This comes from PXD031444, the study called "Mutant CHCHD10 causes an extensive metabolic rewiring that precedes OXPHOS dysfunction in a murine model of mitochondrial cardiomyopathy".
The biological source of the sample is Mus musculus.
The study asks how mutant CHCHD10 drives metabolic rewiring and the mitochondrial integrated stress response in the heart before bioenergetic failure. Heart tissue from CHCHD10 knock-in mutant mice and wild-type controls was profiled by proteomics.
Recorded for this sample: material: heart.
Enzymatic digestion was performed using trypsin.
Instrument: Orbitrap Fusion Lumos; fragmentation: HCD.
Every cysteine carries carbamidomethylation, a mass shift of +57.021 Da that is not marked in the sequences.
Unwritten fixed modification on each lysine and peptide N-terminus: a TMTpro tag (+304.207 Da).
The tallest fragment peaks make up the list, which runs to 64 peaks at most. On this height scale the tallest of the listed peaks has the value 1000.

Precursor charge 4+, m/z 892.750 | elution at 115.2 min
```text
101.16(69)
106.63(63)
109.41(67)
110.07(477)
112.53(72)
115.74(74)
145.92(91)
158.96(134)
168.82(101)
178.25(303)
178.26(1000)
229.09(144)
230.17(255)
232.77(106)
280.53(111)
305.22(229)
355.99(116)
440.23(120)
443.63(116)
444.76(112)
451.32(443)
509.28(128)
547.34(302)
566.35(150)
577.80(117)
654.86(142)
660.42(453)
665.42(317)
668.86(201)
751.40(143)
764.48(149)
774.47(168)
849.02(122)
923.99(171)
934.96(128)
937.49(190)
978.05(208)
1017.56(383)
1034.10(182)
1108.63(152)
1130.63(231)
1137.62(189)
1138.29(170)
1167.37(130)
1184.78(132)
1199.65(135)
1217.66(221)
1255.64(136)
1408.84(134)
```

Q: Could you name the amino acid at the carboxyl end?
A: That is lysine (K).

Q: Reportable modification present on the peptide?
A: No, nothing to report.

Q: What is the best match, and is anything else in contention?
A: ELINNELSHFLEEIKEQEVVDK
How sure: high
Also possible: none found

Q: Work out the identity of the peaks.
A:
- 110.07: immonium H
- 229.09: int. NN
- 305.22: intact tag
- 451.32: y1
- 547.34: b2
- 566.35: y2
- 660.42: b3
- 665.42: y3
- 668.86: b9-H2O++
- 751.40: b10++
- 764.48: y4
- 774.47: b4
- 1017.56: b6
- 1034.10: y12++
- 1130.63: b7
- 1199.65: b8-H2O
- 1217.66: b8

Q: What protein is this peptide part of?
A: Protein S100-B (S100b, P50114), residues 35 to 56.

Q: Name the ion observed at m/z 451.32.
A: The m/z 451.32 peak is y1, meaning the last residue (K), charge 1+.

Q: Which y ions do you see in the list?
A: y1, y2, y3, y4 and y12.

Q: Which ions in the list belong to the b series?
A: b2, b3, b4, b6, b7, b8 and b10.